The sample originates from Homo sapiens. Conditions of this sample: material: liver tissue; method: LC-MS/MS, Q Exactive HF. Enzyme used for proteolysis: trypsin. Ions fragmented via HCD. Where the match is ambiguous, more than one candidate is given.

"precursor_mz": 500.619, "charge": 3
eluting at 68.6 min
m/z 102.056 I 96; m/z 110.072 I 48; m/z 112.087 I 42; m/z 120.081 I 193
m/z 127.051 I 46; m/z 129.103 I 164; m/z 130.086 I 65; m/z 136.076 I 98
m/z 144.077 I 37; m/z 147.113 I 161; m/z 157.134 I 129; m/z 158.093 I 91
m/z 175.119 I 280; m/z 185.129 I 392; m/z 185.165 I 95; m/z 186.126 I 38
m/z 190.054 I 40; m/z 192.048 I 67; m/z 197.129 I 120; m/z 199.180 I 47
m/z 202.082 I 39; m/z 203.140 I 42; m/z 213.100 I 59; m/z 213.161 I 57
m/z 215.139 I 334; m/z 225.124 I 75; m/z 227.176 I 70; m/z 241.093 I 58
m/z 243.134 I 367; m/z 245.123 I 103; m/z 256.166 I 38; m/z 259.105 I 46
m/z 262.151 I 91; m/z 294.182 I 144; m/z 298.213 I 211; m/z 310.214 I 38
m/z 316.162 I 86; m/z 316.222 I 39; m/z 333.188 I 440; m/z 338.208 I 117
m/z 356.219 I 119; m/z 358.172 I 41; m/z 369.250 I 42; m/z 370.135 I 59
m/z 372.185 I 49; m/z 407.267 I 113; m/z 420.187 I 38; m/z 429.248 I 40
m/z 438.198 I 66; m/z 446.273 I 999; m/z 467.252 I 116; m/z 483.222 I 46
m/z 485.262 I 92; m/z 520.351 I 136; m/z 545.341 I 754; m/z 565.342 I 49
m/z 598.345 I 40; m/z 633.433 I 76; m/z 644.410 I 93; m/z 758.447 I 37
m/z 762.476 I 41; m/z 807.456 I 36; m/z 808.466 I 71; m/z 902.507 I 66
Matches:
#1 ELLELGSNVVIASR 99%
PTMs: none | Matched intensity: 69% | Backbone bonds with an ion: 11 of 13 | From protein: Peroxisomal trans-2-enoyl-CoA reductase (PECR, Q9BY49) | Position in protein: 37-50 | Neutral mass: 1498.835 Da | Order not fixed by the main ion series: E1-L2, G6-S7
Assigned peaks: 102.056 (a1), 112.087 (Imm-R-NH3), 157.134 (IA-CO internal), 158.093 (y1-NH3), 175.119 (y1), 185.129 (IA internal), 185.165 (VI-CO internal), 199.180 (LL-CO internal), 202.082 (SN internal), 213.161 (VI internal), 215.139 (a2), 225.124 (b2-H2O), 227.176 (LL internal), 241.093 (GSN-H2O internal), 243.134 (b2), 245.123 (y2-NH3), 259.105 (GSN internal), 262.151 (y2), 316.162 (y3-NH3), 333.188 (y3), 338.208 (b3-H2O), 356.219 (b3), 358.172 (GSNV internal), 429.248 (y4-NH3), 446.273 (y4), 467.252 (b4-H2O), 485.262 (b4), 545.341 (y5), 598.345 (b5), 644.410 (y6), 758.447 (y7), 902.507 (y9)